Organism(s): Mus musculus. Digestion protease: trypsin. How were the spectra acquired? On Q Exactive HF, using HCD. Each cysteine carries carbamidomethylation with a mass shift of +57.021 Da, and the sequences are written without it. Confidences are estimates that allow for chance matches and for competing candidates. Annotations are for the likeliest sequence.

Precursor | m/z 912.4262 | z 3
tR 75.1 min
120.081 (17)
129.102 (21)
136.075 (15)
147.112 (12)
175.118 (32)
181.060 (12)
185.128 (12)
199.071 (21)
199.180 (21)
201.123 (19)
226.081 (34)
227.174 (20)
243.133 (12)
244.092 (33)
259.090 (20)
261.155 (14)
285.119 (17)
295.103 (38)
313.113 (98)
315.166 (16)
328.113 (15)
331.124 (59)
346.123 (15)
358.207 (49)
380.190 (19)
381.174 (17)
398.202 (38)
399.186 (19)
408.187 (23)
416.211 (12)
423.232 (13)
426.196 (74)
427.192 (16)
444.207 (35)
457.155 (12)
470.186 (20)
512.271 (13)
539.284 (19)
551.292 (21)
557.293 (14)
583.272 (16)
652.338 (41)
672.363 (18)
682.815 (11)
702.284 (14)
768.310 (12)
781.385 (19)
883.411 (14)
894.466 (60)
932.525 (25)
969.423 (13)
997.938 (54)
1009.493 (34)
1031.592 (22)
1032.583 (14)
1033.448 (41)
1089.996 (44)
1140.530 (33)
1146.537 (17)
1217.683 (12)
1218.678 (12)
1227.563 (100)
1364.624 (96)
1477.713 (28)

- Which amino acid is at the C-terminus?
  Arginine (R).

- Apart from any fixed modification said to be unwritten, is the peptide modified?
  No, nothing to report.

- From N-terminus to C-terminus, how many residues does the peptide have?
  25 residues.

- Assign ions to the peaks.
  1227.563 = y(11); 313.113 = b(3)-18; 1364.624 = y(12); 426.196 = b(4)-18; 894.466 = y(8); 331.124 = b(3); 997.938 = y(18)^2+; 1089.996 = y(20)^2+; 1033.448 = y(19)^2+; 652.338 = y(6); 444.207 = b(4); 226.081 = b(2)-18; 1009.493 = y(9); 244.092 = b(2); 1140.530 = y(10); 175.118 = y(1); 1477.713 = y(13); 199.180 = int LI-28; 551.292 = y(5); 227.174 = int LI; 539.284 = b(5)-18; 781.385 = y(7); 201.123 = int SL; 1146.537 = y(21)^2+; 120.081 = F immonium; 315.166 = int NSL; 557.293 = b(5); 969.423 = y(17)^2+; 423.232 = y(3); 416.211 = a(4); 243.133 = int LE; 185.128 = int LA; 682.815 = y(12)^2+

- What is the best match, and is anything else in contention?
  1) ENSLILAGGDCQLHSMDLETGAFTR (99%)

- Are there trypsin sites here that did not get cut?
  None.

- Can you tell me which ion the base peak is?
  The signal at m/z 1227.563 corresponds to y(11), namely the last 11 residues (SMDLETGAFTR), charge 1+.

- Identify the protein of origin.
  THO complex subunit 6 homolog (Thoc6, Q5U4D9), residues 138 to 162.

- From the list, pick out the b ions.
  b2, b3, b4 and b5.